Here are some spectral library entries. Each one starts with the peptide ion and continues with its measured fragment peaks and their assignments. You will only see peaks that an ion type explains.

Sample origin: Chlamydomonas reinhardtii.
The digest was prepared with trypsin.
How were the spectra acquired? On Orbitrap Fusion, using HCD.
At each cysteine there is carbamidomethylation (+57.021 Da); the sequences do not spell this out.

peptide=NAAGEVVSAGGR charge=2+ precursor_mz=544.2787
158.092 | 4101 "a2+"
186.087 | 5624 "b2+"
257.124 | 3537 "b3+"
289.161 | 1165 "y3+"
360.199 | 1297 "y4+"
443.188 | 1485 "b5+"
447.230 | 3393 "y5+"
546.300 | 6216 "y6+"
645.369 | 5144 "y7+"
774.412 | 1719 "y8+"
831.432 | 9999 "y9+"
902.468 | 9316 "y10+"
Chance of being right: 99%